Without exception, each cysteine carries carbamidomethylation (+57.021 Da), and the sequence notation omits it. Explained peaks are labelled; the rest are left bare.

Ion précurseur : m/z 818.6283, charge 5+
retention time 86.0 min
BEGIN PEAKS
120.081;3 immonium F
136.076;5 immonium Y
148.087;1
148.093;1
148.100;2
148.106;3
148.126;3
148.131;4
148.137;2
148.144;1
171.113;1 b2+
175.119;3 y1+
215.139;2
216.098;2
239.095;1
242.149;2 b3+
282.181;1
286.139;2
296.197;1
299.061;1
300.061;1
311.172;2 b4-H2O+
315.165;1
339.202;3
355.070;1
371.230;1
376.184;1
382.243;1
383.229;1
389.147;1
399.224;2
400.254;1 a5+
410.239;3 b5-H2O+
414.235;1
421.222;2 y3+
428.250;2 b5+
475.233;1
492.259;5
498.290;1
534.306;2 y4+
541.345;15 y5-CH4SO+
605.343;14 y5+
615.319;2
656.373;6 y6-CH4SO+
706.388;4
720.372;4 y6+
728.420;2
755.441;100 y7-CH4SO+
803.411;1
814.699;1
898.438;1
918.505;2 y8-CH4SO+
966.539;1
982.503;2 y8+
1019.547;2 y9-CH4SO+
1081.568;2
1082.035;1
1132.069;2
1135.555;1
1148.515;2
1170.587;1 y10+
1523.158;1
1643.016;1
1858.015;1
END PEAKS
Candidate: LGASVVGFSDSANTSLGKKGETLADTISVISTYVDAIVM[+15.9949]R
Estimated probability: 90%
PTMs: oxidation on M39
Calculated monoisotopic mass: 4088.0987 Da
Precursor mass error: +1.6 ppm
Matched intensity: 69%
Cleavages seen: 10 of 39
Observed mass: 4088.105 Da
Likely also present: LMEQITTSDELIDFLTLPGYR, 3+, precursor 819.09. Ions: y4+ 492.259, b5+ 615.319, y6+ 706.388, y8+ 966.539, y9+ 1081.568, b10+ 1148.515

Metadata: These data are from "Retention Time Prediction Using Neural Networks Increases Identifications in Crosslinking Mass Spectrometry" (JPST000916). Source organism: Escherichia coli. Conditions of this sample: material: Fanconi anaemia monoubiquitin ligase complex; extract: SCX fractionation; fraction: SCX 25 to 28. The digesting enzyme was trypsin. The spectra were recorded on Q Exactive.